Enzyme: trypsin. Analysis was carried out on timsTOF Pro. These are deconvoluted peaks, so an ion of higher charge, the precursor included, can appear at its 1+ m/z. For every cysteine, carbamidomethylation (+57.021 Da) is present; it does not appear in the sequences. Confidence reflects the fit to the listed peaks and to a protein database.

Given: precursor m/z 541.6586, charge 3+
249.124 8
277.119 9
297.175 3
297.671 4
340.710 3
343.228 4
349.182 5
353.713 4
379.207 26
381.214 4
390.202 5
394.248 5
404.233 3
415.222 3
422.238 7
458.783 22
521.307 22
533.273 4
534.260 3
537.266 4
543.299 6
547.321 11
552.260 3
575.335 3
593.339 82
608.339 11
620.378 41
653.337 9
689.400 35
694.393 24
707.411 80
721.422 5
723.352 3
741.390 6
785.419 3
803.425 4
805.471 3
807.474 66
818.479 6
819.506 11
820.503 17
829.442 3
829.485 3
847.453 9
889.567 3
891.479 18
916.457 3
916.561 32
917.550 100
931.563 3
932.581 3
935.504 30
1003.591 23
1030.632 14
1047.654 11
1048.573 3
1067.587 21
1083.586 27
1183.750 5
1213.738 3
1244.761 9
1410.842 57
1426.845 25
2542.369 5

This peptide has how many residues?
14 amino acid residues.

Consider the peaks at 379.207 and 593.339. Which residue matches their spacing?
Observed difference: 214.132. Matching residue: lysine (K) with hydroxyisobutyrylation. Residue mass: 214.132.

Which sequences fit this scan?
{"VPPVQVSPLIK[+86.0368]FGR": "fairly high"}

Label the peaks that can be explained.
mz,ion
917.550,b9
593.339,y4
707.411,b7
620.378,b6
689.400,b7-H2O
916.561,y7
379.207,y3
1426.845,y12
1003.591,y8
521.307,b5
458.783,y7++
1030.632,b10
819.506,y6
608.339,int PPVQVS
1244.761,b11
422.238,int PPVQ
353.713,y5++
297.175,y4++

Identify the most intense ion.
m/z 917.550, ion b9, the first 9 residues (VPPVQVSPL), charge 1+.

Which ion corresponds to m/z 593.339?
It is y4 at m/z 593.339: the last 4 residues (KFGR), charge 1+.

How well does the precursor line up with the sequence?
Using the theoretical m/z of 541.6591, one obtains an error of -1.0 ppm.

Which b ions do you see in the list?
b5, b6, b7, b9, b10 and b11.